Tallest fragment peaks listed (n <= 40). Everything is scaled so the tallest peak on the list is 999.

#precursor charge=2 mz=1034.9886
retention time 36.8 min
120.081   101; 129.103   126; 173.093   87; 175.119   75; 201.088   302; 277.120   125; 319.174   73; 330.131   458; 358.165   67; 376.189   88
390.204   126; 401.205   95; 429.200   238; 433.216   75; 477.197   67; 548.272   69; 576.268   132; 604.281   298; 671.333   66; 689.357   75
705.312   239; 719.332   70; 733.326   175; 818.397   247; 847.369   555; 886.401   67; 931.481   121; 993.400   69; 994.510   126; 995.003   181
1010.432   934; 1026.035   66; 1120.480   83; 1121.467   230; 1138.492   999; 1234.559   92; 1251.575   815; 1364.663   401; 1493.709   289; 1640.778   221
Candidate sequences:
  AEEVFELLQYNEGNNSGR (very strong)
Intensity explained: 90%
Bond coverage: 14 of 17
Protein: Pre-heme d1 synthase (DVU_0857, Q72DS2)
Precursor neutral mass: 2067.963 Da
Order not shown by the fragments: A1-E2, G13-N14, S16-G17
Peak annotations: 175.12 y1 +R, 319.17 y3 +SG, 433.22 y4 +N, 604.28 y6 +GN, 733.33 y7 +E, 847.37 y8 +N, 1010.43 y9 +Y, 1138.49 y10 +Q, 1251.58 y11 +L, 1364.66 y12 +L, 1493.71 y13 +E, 1640.78 y14 +F, 201.09 b2 +AE, 330.13 b3 +E, 429.20 b4 +V, 576.27 b5 +F, 705.31 b6 +E, 818.40 b7 +L, 931.48 b8 +L, 993.40 y9-NH3, 1120.48 y10-H2O, 1121.47 y10-NH3, 1234.56 y11-NH3, 173.09 a2, 401.21 a4, 548.27 a5, 277.12 int. FE, 358.17 int. EEV, 376.19 int. EVF, 390.20 int. FEL, 120.08 immonium F

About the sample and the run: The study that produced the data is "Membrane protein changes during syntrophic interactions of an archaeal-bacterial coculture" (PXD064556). Species listed for the study: Nitratidesulfovibrio vulgaris str. Hildenborough and Methanococcus maripaludis S2. Protein digestion was performed with trypsin. Mass spectrometer Orbitrap Exploris 480, fragmentation HCD.